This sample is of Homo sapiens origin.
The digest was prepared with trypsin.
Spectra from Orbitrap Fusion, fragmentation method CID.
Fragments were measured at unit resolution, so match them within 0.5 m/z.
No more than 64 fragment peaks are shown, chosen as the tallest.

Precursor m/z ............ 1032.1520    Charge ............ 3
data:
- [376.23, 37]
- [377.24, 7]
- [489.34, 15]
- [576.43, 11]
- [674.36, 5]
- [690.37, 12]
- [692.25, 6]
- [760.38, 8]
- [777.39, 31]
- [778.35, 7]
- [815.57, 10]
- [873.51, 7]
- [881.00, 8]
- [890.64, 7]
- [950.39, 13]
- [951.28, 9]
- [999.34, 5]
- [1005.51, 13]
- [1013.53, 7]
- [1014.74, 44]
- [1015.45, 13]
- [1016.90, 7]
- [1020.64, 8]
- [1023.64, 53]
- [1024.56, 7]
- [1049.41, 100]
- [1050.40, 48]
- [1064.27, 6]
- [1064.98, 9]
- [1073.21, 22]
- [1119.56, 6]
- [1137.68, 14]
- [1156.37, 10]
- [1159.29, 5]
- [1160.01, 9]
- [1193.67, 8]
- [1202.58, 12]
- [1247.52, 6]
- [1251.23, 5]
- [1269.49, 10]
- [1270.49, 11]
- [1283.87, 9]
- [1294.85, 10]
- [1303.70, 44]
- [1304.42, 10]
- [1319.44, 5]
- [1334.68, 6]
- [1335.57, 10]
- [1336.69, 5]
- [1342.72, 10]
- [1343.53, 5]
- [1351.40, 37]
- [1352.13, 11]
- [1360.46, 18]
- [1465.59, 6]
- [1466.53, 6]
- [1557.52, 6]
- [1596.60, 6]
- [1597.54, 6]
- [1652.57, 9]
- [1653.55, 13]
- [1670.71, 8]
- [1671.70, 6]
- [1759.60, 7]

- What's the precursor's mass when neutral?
  Computed: 3093.434 Da. Method: (m/z − 1.00728) × 3.

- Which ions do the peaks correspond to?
  376.23 is y1, 377.24 is y1 isotope, 489.34 is y2, 576.43 is y3, 674.36 is b7-H2O, 690.37 is y4, 692.25 is b7, 760.38 is y5-NH3, 777.39 is y5, 778.35 is y5 isotope, 815.57 is y12 2+, 873.51 is y6-NH3, 881.00 is y13 2+, 890.64 is y6, 950.39 is b9, 951.28 is b9 isotope, 1005.51 is y7, 1023.64 is y16 2+, 1049.41 is b10, 1050.40 is b10 isotope, 1073.21 is y17 2+, 1119.56 is y8, 1137.68 is y18 2+, 1159.29 is b21 2+, 1247.52 is b12, 1283.87 is y20 2+, 1303.70 is b24 2+, 1334.68 is b13, 1335.57 is y10, 1336.69 is y10 isotope, 1351.40 is b25-H2O 2+, 1360.46 is b25 2+, 1465.59 is b14, 1466.53 is b14 isotope, 1596.60 is b15, 1597.54 is b15 isotope, 1759.60 is b16

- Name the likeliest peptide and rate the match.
  LAEGSAYEEVPTSMMYSENDISNSIK[TMT6plex]
Est. probability: 99%